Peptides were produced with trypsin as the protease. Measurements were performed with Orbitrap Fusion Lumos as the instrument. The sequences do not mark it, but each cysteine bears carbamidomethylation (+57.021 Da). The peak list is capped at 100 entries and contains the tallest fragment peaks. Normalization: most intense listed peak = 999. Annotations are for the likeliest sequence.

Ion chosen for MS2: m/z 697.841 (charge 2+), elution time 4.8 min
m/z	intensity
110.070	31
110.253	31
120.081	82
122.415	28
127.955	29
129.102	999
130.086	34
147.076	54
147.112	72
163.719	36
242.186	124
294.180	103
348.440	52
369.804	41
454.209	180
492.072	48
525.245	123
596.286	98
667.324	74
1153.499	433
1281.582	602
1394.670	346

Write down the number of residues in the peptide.
The peptide has 13 residues.

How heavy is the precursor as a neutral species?
1393.667 Da, from (m/z − 1.00728) × 2.

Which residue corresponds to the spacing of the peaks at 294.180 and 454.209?
Difference 160.029, in line with cysteine (C) with carbamidomethylation (residue mass 160.031).

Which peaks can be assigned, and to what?
y1 = 147.112, y2 = 294.180, y3 = 454.209, y4 = 525.245, y5 = 596.286, y6 = 667.324, y11 = 1153.499, y12 = 1281.582, b2 = 242.186, y1-H2O = 129.102, y1-NH3 = 130.086, prec = 1394.670, imm(F) = 120.081

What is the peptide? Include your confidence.
IKGEDANAAACFK [almost certain]